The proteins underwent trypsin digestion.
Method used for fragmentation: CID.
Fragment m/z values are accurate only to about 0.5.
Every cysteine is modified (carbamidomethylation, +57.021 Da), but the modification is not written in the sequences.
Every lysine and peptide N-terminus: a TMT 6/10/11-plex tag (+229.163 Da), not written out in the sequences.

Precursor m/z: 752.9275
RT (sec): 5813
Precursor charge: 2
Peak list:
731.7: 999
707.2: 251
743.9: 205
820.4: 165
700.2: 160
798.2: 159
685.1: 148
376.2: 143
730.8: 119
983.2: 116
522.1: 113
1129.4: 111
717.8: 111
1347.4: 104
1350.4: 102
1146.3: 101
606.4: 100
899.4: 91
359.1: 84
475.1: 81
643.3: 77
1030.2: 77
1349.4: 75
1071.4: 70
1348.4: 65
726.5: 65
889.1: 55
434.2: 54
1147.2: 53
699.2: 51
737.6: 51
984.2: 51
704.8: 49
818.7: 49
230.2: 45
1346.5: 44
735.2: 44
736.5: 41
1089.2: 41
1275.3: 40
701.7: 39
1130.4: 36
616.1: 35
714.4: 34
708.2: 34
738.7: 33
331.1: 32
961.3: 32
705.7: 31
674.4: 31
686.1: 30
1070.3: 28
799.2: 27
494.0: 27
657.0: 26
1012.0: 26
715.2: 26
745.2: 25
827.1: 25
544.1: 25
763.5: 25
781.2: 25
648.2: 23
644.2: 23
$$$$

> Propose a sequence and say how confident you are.
1. EYYITMVK (99%)

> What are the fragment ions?
ion	m/z
a1	331.1
b1	359.1
y1	376.2
y2	475.1
a2	494.0
b2	522.1
y3	606.4
a3	657.0
b3	685.1
b3 isotope	686.1
y4	707.2
y4 isotope	708.2
precursor-18^2+	743.9
b4	798.2
b4 isotope	799.2
y5	820.4
b5	899.4
y6	983.2
y6 isotope	984.2
b6	1030.2
b7	1129.4
b7 isotope	1130.4
y7	1146.3
y7 isotope	1147.2

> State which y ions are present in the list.
y1, y2, y3, y4, y5, y6 and y7.

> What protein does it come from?
Inactive dipeptidyl peptidase 10 (Dpp10, Q6NXK7), residues 319 to 326 (not unique: other genes encoding it, 1).

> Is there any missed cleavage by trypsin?
Count: 0.

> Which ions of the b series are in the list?
b1, b2, b3, b4, b5, b6 and b7.